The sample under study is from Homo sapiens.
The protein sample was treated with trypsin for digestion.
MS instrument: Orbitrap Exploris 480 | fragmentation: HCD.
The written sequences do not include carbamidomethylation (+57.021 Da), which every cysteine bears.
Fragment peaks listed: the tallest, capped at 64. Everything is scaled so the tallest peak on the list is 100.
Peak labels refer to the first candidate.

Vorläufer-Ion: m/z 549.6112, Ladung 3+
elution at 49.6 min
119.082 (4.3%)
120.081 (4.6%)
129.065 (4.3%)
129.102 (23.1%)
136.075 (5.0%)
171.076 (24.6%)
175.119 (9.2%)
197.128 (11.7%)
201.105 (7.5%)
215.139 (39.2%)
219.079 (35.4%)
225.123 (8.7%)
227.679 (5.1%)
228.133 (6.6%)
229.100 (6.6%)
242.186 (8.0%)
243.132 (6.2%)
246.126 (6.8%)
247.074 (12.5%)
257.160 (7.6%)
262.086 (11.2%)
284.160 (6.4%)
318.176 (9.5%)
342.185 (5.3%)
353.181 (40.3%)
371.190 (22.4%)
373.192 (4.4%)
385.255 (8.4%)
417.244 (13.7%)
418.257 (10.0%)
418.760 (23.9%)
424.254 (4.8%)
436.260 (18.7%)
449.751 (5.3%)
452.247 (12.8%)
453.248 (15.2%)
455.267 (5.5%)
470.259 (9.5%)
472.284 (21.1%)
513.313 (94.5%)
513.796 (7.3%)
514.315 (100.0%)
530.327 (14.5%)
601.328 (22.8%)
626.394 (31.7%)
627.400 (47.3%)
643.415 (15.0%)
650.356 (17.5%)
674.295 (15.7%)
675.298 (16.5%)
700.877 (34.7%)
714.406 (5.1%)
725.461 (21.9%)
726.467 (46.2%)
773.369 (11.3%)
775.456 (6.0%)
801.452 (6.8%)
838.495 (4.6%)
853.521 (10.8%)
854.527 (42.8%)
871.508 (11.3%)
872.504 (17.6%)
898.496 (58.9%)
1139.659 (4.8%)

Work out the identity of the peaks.
y8 898.496
a2 219.079
y12(2+) 700.877
y5 601.328
y4 472.284
y11(2+) 650.356
b2 247.074
y1 175.119
y3 385.255
y9(2+) 513.796
y7 801.452
y4-NH3(2+) 228.133
y4-NH3 455.267
y8(2+) 449.751
y6 714.406
y10 1139.659

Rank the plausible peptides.
DMTCLKPSIESPLR
Confidence: almost certain, 99%
Looks chimeric with: EIQVIPLQR, charge 2, m/z 548.33; its peaks: b2 243.132, b3 371.190, b4 470.259, y4 513.313, y5 626.394, y6 725.461, y7 853.521